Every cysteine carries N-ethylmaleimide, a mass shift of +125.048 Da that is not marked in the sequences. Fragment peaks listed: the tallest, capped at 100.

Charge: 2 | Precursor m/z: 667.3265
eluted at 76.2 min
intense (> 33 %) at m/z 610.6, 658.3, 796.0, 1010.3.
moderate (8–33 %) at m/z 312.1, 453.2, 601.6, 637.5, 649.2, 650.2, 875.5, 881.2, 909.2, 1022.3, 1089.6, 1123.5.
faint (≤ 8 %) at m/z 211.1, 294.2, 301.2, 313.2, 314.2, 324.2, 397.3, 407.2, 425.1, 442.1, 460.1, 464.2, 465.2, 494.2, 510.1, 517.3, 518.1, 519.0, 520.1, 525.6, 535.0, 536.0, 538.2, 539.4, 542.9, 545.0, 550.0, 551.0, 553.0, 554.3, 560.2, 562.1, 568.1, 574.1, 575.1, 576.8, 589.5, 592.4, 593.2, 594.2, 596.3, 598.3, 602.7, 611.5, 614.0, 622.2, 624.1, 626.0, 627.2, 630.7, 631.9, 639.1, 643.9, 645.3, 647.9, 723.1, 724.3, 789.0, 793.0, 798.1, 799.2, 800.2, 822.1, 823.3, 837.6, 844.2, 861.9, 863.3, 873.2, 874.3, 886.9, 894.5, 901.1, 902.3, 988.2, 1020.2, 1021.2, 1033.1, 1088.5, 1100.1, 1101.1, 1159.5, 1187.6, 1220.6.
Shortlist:
* IPLTICDYDR | 99%
PTMs: only the fixed ones; Intensity explained: 48%; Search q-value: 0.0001; Measured neutral mass: 1332.638 Da
What each peak is: {"453.2": "y3", "568.1": "y4", "796.0": "y5", "909.2": "y6", "1010.3": "y7", "1123.5": "y8", "1220.6": "y9", "610.6": "y9^2+", "211.1": "b2", "324.2": "b3", "425.1": "b4", "538.2": "b5", "881.2": "b7", "1159.5": "b9", "551.0": "y4-NH3", "601.6": "y9-H2O^2+", "407.2": "b4-H2O", "863.3": "b7-H2O", "658.3": "precursor-H2O^2+"}

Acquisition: The digest was prepared with trypsin. MS/MS on Orbitrap Fusion Lumos, fragmentation by CID. Fragments were measured at unit resolution, so match them within 0.5 m/z.